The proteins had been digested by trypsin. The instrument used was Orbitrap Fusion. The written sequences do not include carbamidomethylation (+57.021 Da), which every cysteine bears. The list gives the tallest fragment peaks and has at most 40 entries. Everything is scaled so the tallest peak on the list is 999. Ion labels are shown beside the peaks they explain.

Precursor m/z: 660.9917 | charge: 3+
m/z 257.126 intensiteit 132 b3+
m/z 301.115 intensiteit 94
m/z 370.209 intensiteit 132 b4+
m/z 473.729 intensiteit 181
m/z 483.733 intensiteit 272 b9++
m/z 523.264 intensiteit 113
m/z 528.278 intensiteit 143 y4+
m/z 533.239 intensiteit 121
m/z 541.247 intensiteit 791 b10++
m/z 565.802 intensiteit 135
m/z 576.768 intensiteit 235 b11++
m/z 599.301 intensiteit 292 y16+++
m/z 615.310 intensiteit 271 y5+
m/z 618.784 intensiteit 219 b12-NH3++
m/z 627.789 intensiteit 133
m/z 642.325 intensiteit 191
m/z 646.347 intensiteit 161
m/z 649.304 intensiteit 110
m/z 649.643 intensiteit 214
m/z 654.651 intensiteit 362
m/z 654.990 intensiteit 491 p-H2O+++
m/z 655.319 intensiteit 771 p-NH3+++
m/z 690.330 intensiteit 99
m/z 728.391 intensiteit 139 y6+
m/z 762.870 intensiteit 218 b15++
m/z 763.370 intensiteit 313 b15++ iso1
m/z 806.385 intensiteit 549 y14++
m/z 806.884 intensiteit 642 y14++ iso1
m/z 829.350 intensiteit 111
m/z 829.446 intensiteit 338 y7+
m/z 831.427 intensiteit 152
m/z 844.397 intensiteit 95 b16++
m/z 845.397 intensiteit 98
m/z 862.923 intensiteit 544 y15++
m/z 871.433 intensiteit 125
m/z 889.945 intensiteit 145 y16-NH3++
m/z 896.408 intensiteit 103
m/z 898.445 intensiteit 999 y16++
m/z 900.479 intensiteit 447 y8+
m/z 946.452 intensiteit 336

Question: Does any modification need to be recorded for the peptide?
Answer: The answer is yes: deamidation on N10.

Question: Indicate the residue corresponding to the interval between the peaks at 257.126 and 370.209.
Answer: The spacing comes out at 113.083. That corresponds to leucine or isoleucine (L/I), residue mass 113.084.

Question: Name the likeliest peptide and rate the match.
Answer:
1. GQAISHKEDN[Deamidated]ATLSAYFK	high, 98%